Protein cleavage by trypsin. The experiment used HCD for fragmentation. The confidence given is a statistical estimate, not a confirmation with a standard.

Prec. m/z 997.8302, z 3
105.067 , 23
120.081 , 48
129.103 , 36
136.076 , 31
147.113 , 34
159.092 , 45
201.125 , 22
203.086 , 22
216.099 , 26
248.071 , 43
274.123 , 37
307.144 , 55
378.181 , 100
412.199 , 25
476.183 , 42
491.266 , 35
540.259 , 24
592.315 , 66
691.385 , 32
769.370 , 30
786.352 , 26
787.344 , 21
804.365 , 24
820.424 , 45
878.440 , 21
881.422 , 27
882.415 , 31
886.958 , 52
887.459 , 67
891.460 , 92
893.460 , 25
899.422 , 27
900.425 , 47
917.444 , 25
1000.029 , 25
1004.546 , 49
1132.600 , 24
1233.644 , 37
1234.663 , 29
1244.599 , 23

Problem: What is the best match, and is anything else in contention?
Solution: SC(cam)LDLNTISQSPGWAQTQLAEVTIAC(cam)K
Estimated confidence: near certain, 99%

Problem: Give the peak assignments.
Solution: [(147.113, "y1+"), (307.144, "y2+"), (378.181, "y3+"), (491.266, "y4+"), (592.315, "y5+"), (691.385, "y6+"), (820.424, "y7+"), (891.460, "y8+"), (1004.546, "y9+"), (1132.600, "y10+"), (1233.644, "y11+"), (886.958, "y16++"), (248.071, "b2+"), (476.183, "b4+"), (804.365, "b7+"), (917.444, "b8+"), (129.103, "y1-H2O+"), (878.440, "y16-NH3++"), (786.352, "b7-H2O+"), (899.422, "b8-H2O+"), (900.425, "b8-NH3+"), (201.125, "int. IS"), (216.099, "int. NT"), (274.123, "int. C(cam)L"), (412.199, "int. PGWA"), (540.259, "int. PGWAQ"), (159.092, "immonium W"), (887.459, "y16++ iso1")]